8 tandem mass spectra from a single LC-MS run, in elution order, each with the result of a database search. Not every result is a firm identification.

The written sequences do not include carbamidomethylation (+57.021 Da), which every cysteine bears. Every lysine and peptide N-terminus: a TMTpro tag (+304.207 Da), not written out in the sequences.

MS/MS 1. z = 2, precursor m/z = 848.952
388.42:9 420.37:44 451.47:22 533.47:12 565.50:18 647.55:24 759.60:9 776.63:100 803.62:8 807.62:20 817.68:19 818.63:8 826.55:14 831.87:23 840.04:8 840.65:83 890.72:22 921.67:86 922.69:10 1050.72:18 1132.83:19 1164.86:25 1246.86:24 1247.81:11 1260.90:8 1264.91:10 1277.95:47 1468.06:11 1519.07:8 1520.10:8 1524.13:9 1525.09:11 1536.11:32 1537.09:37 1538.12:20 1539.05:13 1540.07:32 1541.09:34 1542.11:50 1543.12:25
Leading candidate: DLNCNPNNK (0.99)
Share of listed intensity explained: 53%
From protein: TBC1 domain family member 4 (TBC1D4, O60343)
Organism: Homo sapiens
Measured neutral mass: 1695.889 Da
Assigned peaks: b1+ 420.37, y1+ 451.47, b2+ 533.47, y2+ 565.50, b3+ 647.55, y4-NH3+ 759.60, y4+ 776.63, b4+ 807.62, parent-H2O++ 840.04, y5+ 890.72, b5+ 921.67, b5+ isotope 922.69, y6+ 1050.72, b7+ 1132.83, y7+ 1164.86, b8+ 1246.86, b8+ isotope 1247.81, y8-NH3+ 1260.90, y8+ 1277.95

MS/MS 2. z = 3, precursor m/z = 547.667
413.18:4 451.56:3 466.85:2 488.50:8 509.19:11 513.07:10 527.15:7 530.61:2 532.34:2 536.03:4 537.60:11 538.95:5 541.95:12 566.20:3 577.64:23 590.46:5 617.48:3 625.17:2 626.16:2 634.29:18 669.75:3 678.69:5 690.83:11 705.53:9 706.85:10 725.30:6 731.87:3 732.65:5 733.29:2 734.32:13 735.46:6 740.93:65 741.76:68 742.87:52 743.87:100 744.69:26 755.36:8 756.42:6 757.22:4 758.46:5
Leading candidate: SKAEELLSR (0.99)
Share of listed intensity explained: 18%
From protein: Phosphatidylinositol 3,4,5-trisphosphate 5-phosphatase 1 (INPP5D, Q92835)
Organism: Homo sapiens
Measured neutral mass: 1639.979 Da
Assigned peaks: y4+ 488.50, b4++ 513.07, parent-H2O+++ 541.95, b5++ 577.64, y5+ 617.48, b6++ 634.29, b7++ 690.83, b8++ 734.32

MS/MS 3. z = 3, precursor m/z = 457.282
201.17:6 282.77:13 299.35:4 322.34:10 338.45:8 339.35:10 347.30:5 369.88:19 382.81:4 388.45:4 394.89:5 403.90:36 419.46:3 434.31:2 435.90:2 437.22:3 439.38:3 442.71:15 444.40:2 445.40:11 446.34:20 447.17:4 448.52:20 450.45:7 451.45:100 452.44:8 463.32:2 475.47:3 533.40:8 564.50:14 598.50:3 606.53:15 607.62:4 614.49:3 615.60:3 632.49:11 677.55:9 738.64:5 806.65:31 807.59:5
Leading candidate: MAGELIK (0.50); something else (0.50)
Measured neutral mass: 1368.824 Da
Assigned peaks: y2++ or b3++ 282.77, y3++ 339.35, b4++ 347.30, y4++ or b5++ 403.90, y1+ 451.45, y1+ isotope 452.44, y2+ 564.50, y3+ 677.55, y4+ 806.65, y4+ isotope 807.59

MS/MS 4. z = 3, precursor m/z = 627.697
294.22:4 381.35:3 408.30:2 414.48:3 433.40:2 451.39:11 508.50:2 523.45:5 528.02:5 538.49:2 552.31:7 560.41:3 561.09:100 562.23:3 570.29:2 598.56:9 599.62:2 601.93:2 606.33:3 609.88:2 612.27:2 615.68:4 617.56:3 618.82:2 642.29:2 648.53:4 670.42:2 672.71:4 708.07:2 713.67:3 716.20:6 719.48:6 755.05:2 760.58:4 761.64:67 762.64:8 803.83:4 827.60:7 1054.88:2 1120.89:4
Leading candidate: QSQIPPVNDFK (0.99)
Share of listed intensity explained: 74%
From protein: Sex comb on midleg-like protein 2 (SCML2, Q9UQR0)
Organism: Homo sapiens
Measured neutral mass: 1880.069 Da
Assigned peaks: y4++ 414.48, y1+ 451.39, b7++ 528.02, y7++ 561.09, y2+ 598.56, y2+ isotope 599.62, y8++ 617.56, b3+ 648.53, y3+ 713.67, b4+ 761.64, b4+ isotope 762.64, y4+ 827.60, b7+ 1054.88, y7+ 1120.89

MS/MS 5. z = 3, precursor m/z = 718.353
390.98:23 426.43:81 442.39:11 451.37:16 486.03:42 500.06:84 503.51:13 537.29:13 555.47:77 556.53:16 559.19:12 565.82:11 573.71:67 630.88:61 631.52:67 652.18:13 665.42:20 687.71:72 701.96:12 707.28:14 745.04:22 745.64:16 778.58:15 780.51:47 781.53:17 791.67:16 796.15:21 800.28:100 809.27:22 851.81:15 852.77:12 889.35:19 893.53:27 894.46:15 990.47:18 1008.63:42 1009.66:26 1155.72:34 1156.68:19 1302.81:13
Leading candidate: HIPGAAFFDIDQCSDR (0.99)
Share of listed intensity explained: 76%
From protein: 3-mercaptopyruvate sulfurtransferase (MPST, P25325)
Organism: Homo sapiens
Measured neutral mass: 2152.037 Da
Assigned peaks: b5++ or y6++ 390.98, b6++ 426.43, b1+ 442.39, b7++ 500.06, y4+ 537.29, b2+ 555.47, b2+ isotope 556.53, b8++ 573.71, b9++ 630.88, y10++ 652.18, y5+ 665.42, b10++ or y11++ 687.71, b11++ 745.04, y6+ or b5+ 780.51, y14++ 800.28, b12++ 809.27, b6+ 851.81, b13++ 889.35, y7+ 893.53, y7+ isotope 894.46, y8+ 1008.63, y8+ isotope 1009.66, y9+ 1155.72, y9+ isotope 1156.68, y10+ 1302.81

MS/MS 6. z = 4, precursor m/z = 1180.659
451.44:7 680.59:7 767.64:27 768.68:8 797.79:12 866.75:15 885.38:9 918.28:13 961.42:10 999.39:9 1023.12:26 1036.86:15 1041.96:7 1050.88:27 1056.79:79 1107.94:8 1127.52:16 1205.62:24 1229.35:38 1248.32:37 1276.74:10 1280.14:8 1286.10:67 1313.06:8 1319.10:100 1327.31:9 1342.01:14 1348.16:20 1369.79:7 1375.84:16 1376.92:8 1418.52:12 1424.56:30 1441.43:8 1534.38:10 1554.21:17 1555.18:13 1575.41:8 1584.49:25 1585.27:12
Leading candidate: TLDAEVVEKPAKEETVVENATPDYAAGLVSTQK (0.90)
Share of listed intensity explained: 21%
From protein: Negative elongation factor A (NELFA, Q9H3P2)
Organism: Homo sapiens
Measured neutral mass: 4718.607 Da
Assigned peaks: y1+ 451.44, y3+ 680.59, y4+ 767.64, y4+ isotope 768.68, b9++ 797.79, y5+ 866.75, b17+++ 918.28, b19+++ 999.39, y7+ 1036.86, y8+ 1107.94, y10+ 1342.01, y12+ 1554.21, y12+ isotope 1555.18

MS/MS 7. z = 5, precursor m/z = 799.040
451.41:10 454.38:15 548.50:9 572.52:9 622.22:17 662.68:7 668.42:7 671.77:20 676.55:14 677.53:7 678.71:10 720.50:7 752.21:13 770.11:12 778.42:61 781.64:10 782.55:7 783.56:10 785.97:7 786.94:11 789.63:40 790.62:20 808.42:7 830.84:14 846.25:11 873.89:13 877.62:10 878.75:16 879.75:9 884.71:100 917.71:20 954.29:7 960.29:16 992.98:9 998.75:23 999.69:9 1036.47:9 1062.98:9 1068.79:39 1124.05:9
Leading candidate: IEEIPLDQVDIDKENEM(+15.99)LVTVAHFHK (0.99)
Share of listed intensity explained: 32%
From protein: Ubiquitin carboxyl-terminal hydrolase 7 (USP7, Q93009)
Organism: Homo sapiens
Measured neutral mass: 3990.164 Da
Assigned peaks: y1+ 451.41, y7++ 572.52, y8++ or b8++ 622.22, b3+ 676.55, b3+ isotope 677.53, y9++ 678.71, y10++ 752.21, y14+++ 770.11, b4+ 789.63, b4+ isotope 790.62, y15+++ 808.42, y16+++ 846.25, y12++ 873.89, y19+++ 960.29, b14++ 1124.05

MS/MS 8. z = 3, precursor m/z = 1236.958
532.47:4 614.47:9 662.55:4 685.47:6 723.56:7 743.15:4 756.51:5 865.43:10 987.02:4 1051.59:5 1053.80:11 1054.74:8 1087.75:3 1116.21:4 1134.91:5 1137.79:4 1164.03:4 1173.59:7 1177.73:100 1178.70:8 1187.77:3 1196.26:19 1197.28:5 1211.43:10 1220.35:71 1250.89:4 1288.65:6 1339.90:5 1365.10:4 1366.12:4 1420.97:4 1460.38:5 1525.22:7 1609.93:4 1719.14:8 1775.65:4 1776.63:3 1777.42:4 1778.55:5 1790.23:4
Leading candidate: KLIYGTVTEDNEEEDDDTLEELGGLFR (0.60); something else (0.40)
Measured neutral mass: 3707.852 Da
Assigned peaks: y6+ 662.55, b8++ 743.15, b10++ 865.43

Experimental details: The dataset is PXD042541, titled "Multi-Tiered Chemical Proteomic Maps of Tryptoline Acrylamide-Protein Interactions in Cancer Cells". organism=Homo sapiens. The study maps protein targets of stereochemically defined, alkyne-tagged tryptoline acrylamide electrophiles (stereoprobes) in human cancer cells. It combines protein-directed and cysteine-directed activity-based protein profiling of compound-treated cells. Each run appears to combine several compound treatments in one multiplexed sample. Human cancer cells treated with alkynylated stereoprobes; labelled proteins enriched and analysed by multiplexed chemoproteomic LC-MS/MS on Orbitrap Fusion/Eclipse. Sample conditions: strain: Ramos; material: cells. Enzymatic digestion was performed using trypsin. Dissociation method: CID. The fragment scans are low resolution (about ±0.5 m/z).